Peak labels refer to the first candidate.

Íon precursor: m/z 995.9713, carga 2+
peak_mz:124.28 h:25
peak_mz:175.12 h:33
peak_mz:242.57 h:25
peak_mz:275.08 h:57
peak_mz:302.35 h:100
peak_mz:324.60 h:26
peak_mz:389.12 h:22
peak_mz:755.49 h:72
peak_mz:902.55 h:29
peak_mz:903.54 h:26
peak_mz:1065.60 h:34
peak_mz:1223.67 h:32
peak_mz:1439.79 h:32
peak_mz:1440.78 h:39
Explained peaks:
m/z 175.12: y1
m/z 755.49: y7
m/z 902.55: y8
m/z 1065.60: y9
m/z 1223.67: y11
m/z 275.08: b2
m/z 389.12: b3
Interpretation: NC(cam)NYSESAYFPSAVILR (prob. 90%)
Modified residues: carbamidomethylation on C2; Elemental formula: C88H131N23O28S; Monoisotopic mass: 1989.9255 Da; Explained intensity: 51%; Precursor neutral mass: 1989.928 Da

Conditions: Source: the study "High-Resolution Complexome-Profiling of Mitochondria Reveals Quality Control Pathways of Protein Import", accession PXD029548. The sample was sourced from Saccharomyces cerevisiae. The proteins were cleaved with trypsin. The measurements were made on Orbitrap Exploris 480.